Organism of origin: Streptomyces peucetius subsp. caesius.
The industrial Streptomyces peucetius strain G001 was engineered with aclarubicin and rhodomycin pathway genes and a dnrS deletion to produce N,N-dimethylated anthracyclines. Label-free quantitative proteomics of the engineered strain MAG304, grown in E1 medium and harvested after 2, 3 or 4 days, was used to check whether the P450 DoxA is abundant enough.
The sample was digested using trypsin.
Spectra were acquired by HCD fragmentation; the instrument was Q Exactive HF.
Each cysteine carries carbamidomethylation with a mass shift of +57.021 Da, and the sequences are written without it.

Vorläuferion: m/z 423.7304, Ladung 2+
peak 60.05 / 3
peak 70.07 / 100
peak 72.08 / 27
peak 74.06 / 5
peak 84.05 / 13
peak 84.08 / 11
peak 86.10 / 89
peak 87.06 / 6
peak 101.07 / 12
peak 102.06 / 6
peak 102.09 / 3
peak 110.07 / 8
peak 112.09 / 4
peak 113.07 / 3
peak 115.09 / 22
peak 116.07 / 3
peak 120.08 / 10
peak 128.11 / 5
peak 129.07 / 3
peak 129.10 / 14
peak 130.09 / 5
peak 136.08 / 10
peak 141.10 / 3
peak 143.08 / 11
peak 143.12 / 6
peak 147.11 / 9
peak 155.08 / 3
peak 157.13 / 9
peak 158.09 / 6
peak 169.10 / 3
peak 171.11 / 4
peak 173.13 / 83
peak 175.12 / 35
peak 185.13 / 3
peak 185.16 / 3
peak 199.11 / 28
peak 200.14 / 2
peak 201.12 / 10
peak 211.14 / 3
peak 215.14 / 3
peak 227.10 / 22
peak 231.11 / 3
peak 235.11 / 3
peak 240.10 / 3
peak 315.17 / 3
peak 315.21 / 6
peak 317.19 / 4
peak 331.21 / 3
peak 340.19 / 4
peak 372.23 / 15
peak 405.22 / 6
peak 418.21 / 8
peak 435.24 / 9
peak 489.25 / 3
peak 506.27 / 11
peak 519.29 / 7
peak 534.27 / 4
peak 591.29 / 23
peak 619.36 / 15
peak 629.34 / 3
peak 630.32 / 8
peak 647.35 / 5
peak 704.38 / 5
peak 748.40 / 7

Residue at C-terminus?
That is arginine (R).

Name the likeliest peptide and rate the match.
AALGEMVR (0.99)

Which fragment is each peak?
175.12 y1 | 405.22 y3 | 534.27 y4 | 591.29 y5 | 704.38 y6 | 143.08 b2 | 158.09 y1-NH3 | 115.09 a2 | 72.08 V immonium | 84.05 E-H2O immonium | 86.10 L/I immonium | 102.06 E immonium | 112.09 R-NH3 immonium